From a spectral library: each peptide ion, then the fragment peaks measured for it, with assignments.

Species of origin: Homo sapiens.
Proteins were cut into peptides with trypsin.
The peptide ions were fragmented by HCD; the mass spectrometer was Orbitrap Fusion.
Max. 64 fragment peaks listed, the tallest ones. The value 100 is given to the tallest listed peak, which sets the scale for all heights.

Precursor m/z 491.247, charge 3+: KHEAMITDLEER
102.056 : 27.4 imm E; 104.054 : 24.5 imm M; 110.072 : 40.3 imm H; 115.087 : 6.8; 116.071 : 9.0; 120.081 : 14.1; 129.066 : 22.9; 129.103 : 61.0; 130.087 : 11.5; 136.076 : 12.1;
147.113 : 10.2; 158.093 : 14.8 y1-NH3; 171.077 : 8.8; 175.119 : 76.8 y1; 185.166 : 7.3; 187.145 : 8.2 int. IT-CO; 189.088 : 12.7 int. TD-CO; 201.087 : 10.7 int. EA; 201.124 : 23.1; 215.139 : 10.9 int. IT;
217.082 : 20.3 int. TD; 217.138 : 11.0; 231.124 : 15.3; 232.138 : 7.4; 240.099 : 12.5; 240.135 : 7.2; 252.633 : 8.9; 261.146 : 43.2; 266.162 : 23.6 b2; 267.109 : 14.1 int. HE;
267.656 : 20.8; 269.125 : 7.6; 275.143 : 33.5; 285.148 : 8.8; 287.135 : 7.8 y2-NH3; 304.162 : 68.9 y2; 317.688 : 11.1; 320.137 : 9.5 int. HEA-H2O; 338.147 : 9.6 int. HEA; 341.689 : 24.8;
345.226 : 7.8; 366.142 : 14.7; 377.194 : 7.0 b3-H2O; 397.206 : 8.7 b7-H2O(2+); 398.168 : 7.1; 415.194 : 7.9 y3-H2O; 433.205 : 65.4 y3; 466.242 : 13.3 b4; 468.237 : 6.8; 469.187 : 16.3 int. HEAM;
508.292 : 16.7; 521.284 : 8.3; 534.303 : 8.8; 546.290 : 100.0 y4; 579.265 : 15.2; 582.260 : 6.8; 597.283 : 65.9 b5; 608.327 : 15.1; 661.317 : 97.5 y5; 698.329 : 7.0;
710.364 : 13.7 b6; 744.352 : 11.3 y6-H2O; 762.365 : 94.6 y6; 875.439 : 9.3
Reliability: confident